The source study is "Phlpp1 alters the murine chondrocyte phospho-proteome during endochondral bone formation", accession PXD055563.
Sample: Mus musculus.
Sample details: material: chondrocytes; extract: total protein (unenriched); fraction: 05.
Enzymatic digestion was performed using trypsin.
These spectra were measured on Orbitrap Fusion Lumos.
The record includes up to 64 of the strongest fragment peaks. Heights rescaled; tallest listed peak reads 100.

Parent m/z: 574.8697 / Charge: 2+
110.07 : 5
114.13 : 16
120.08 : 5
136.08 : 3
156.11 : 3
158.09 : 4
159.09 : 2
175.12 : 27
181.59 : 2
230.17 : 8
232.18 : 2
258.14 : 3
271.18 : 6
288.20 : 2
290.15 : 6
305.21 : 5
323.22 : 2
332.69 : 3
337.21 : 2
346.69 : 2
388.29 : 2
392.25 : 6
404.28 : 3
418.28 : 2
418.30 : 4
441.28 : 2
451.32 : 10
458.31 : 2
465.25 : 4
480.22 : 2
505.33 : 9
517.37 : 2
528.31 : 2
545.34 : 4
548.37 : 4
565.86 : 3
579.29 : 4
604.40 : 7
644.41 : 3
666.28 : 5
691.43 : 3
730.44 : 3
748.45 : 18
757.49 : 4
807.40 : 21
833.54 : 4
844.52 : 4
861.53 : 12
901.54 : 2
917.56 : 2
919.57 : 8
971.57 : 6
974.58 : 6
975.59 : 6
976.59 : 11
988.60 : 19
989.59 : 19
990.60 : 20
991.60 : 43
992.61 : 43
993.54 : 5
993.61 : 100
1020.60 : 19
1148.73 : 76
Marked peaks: 175.12 -> y1 | 288.20 -> y2 | 458.31 -> y4 | 545.34 -> y5 | 644.41 -> y6 | 757.49 -> y7 | 392.25 -> b1 | 505.33 -> b2 | 604.40 -> b3 | 691.43 -> b4 | 748.45 -> b5 | 861.53 -> b6 | 158.09 -> y1-17 | 271.18 -> y2-17 | 441.28 -> y4-17 | 528.31 -> y5-17 | 730.44 -> b5-18 | 833.54 -> a6 | 565.86 -> precursor-18^2 | 1148.73 -> precursor | 305.21 -> cleaved tag
Match: [+304.2071]-SLVSGLIR [0.99]
Modifications: a TMTpro tag on the N-terminus
Molecular formula: C45[13C]7H94N12[15N]2O14
Monoisotopic mass: 1147.7249 Da
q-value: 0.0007
Protein: Stalled ribosome sensor GCN1 (Gcn1, E9PVA8)
Species: Mus musculus